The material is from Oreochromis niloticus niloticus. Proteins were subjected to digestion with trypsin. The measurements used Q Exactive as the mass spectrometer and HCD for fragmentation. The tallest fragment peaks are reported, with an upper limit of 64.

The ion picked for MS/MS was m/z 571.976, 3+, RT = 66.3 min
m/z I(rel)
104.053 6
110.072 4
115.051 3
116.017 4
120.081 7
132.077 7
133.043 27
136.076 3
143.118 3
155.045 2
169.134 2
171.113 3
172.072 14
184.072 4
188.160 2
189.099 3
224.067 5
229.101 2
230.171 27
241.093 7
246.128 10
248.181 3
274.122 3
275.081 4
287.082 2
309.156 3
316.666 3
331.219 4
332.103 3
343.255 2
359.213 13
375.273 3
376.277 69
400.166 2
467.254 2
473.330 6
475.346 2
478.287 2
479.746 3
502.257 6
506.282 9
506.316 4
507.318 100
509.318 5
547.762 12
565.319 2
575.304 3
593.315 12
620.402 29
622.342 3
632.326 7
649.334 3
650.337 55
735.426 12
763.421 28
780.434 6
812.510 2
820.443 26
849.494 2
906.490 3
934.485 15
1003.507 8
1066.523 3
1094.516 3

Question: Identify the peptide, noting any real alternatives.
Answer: (+229.16)-EFSGLGNC(+57.02)LMK(+229.16) - almost certain, 99%

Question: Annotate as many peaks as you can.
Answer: y2 = 507.318; y1 = 376.277; b4 = 650.337; y3 = 620.402; b5 = 763.421; immonium C(cam) = 133.043; tag ion = 230.171; b6 = 820.443; b7 = 934.485; internal GN = 172.072; b1 = 359.213; a5 = 735.426; b3 = 593.315; internal C(+57.02)L-28 = 246.128; b2 = 506.282; immonium F = 120.081; b4-18 = 632.326; y4 = 780.434; immonium M = 104.053; a1 = 331.219; internal NC(+57.02) = 275.081; internal GNC(+57.02) = 332.103; a7 = 906.490; b8 = 1094.516; a8 = 1066.523; b3-18 = 575.304; internal GL-28 = 143.118; a4 = 622.342; internal GL = 171.113; internal C(+57.02)L = 274.122; a2 = 478.287; a3 = 565.319

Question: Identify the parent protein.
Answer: ADP/ATP translocase (SLC25A5, I3J3U8), residues 153 to 163.

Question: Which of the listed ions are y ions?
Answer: y1, y2, y3 and y4.

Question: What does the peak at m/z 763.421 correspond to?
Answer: The m/z 763.421 peak is b5, meaning the first 5 residues (EFSGL), charge 1+.

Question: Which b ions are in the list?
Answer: b1, b2, b3, b4, b5, b6, b7 and b8.